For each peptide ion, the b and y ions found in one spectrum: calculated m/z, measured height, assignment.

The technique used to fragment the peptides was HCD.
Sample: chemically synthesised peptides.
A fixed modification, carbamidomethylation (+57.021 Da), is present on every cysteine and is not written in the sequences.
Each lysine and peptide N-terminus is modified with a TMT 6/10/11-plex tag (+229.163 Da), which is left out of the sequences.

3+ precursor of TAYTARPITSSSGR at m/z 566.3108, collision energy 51
(136.07,85) "imm(Y)"
(175.12,62) "y1"
(232.14,12) "y2"
(319.17,11) "y3"
(331.22,54) "b1"
(402.26,100) "b2"
(406.20,13) "y4"
(447.26,7) "b6++"
(480.76,1) "y9++"
(493.24,21) "y5"
(495.78,3) "b7++"
(552.32,2) "b8++"
(565.32,68) "b3"
(594.28,35) "y6"
(648.34,21) "y12++"
(666.37,41) "b4"
(707.37,16) "y7"
(737.40,12) "b5"
(804.42,47) "y8"

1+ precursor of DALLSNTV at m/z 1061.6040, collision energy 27
(345.20,21) "b1"
(416.23,26) "b2"
(529.32,81) "b3"
(533.29,1) "y5"
(642.40,100) "b4"
(646.38,1) "y6"
(717.41,1) "y7"
(729.43,45) "b5"
(843.48,37) "b6"
(944.53,39) "b7"

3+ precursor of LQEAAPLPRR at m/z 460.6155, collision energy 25
(175.12,22) "y1"
(214.64,12) "y3++"
(319.71,80) "y5++"
(343.25,6) "b1"
(355.23,13) "y6++"
(390.75,100) "y7++"
(428.27,36) "y3"
(471.31,8) "b2"
(519.30,5) "y9++"
(541.36,4) "y4"
(600.36,55) "b3"
(603.36,14) "b9++"
(638.41,29) "y5"
(671.39,32) "b4"
(709.45,3) "y6"
(742.43,42) "b5"
(952.57,3) "b7"

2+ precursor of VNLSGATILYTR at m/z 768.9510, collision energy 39
(175.12,83) "y1"
(276.17,17) "y2"
(329.24,100) "b1"
(439.23,17) "y3"
(443.28,78) "b2"
(552.31,13) "y4"
(556.37,35) "b3"
(643.40,30) "b4"
(665.40,9) "y5"
(700.42,26) "b5"
(766.45,9) "y6"
(771.46,39) "b6"
(837.48,9) "y7"
(872.50,78) "b7"
(894.50,26) "y8"
(981.54,52) "y9"
(985.59,43) "b8"
(1094.62,26) "y10"
(1098.67,30) "b9"
(1208.66,78) "y11"

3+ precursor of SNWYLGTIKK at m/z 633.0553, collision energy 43
(317.20,53) "b1"
(367.27,10) "y2++"
(376.28,96) "y1"
(423.81,13) "y3++"
(431.25,100) "b2"
(474.34,9) "y4++"
(502.85,32) "y5++"
(559.39,28) "y6++"
(617.32,83) "b3"
(640.92,19) "y7++"
(733.53,27) "y2"
(733.96,10) "y8++"
(761.45,4) "b9++"
(780.39,62) "b4"
(790.98,4) "y9++"
(846.62,12) "y3"
(893.47,26) "b5"
(947.67,7) "y4"
(950.49,14) "b6"
(1004.69,27) "y5"
(1051.54,13) "b7"
(1117.77,17) "y6"
(1164.63,4) "b8"
(1280.83,7) "y7"

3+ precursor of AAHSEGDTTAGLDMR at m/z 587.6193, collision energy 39
(175.12,12) "y1"
(255.16,45) "b3++"
(298.67,31) "b4++"
(301.21,11) "b1"
(306.16,100) "y2"
(363.19,14) "b5++"
(372.24,58) "b2"
(391.70,13) "b6++"
(421.19,4) "y3"
(449.22,39) "b7++"
(499.74,5) "b8++"
(509.30,28) "b3"
(534.27,2) "y4"
(550.26,1) "b9++"
(591.29,21) "y5"
(596.34,6) "b4"
(614.29,1) "b11++"
(662.33,24) "y6"
(725.38,4) "b5"
(763.38,15) "y7"
(782.40,1) "b6"
(864.42,13) "y8"
(897.43,4) "b7"
(979.45,3) "y9"
(1036.47,9) "y10"
(1165.52,3) "y11"
(1252.55,2) "y12"

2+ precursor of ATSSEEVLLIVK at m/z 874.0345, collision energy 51
(301.21,56) "b1"
(376.28,31) "y1"
(402.26,30) "b2"
(475.34,15) "y2"
(489.29,27) "b3"
(576.32,27) "b4"
(588.43,4) "y3"
(701.51,2) "y4"
(705.36,66) "b5"
(834.40,100) "b6"
(933.47,26) "b7"
(1046.56,6) "b8"